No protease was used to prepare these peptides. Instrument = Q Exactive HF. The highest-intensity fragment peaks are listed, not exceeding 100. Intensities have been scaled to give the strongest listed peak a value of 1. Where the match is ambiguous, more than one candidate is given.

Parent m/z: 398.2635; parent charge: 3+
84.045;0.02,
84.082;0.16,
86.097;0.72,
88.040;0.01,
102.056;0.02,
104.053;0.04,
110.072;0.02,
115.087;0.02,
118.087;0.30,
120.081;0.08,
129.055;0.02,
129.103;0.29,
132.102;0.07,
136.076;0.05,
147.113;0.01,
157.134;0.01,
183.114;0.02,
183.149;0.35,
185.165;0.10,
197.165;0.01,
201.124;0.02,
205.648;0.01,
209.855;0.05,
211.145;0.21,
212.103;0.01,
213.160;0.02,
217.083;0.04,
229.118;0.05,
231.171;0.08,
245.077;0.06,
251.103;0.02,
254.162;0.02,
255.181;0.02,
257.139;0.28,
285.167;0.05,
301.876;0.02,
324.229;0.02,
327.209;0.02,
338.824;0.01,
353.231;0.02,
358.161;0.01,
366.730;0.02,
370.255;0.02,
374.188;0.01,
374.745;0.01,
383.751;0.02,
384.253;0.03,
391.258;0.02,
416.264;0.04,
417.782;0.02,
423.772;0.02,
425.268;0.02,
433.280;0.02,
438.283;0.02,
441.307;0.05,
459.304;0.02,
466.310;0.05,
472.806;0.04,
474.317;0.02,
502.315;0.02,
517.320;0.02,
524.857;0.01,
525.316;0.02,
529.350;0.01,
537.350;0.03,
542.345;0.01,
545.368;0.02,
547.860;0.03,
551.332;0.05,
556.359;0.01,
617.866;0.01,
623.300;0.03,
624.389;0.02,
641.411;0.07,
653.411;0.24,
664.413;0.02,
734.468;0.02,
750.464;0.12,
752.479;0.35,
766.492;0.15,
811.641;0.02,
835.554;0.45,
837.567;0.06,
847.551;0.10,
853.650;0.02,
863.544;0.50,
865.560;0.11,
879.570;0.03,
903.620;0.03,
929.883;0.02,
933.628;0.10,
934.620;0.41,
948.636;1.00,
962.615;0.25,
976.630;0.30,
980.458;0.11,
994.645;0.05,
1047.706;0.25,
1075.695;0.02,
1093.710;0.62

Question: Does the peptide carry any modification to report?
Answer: No, none to report.

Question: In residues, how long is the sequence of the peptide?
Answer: Peptide length = 11 residues.

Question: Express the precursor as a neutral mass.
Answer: 1191.769 Da, obtained as 3 × (m/z − 1.00728).

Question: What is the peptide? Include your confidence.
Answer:
1. VPRIASKPIIV (very strong)

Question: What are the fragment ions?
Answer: {"Imm-K-NH3": 84.08, "Imm-L/I": 86.10, "y(1)": 118.09, "y(2)-H2O": 213.16, "y(2)": 231.17, "PII internal": 324.23, "b(3)": 353.23, "b(8)-H2O++": 416.26, "b(8)++": 425.27, "PRIA internal": 438.28, "y(4)": 441.31, "b(4)": 466.31, "b(9)-H2O++": 472.81, "PRIAS internal": 525.32, "b(10)-H2O++": 529.35, "b(5)": 537.35, "b(6)": 624.39, "PRIASK internal": 653.41, "b(7)-H2O": 734.47, "b(7)": 752.48, "a(9)": 934.62, "b(9)": 962.62, "a(10)": 1047.71, "b(10)": 1075.70, "y(10)": 1093.71}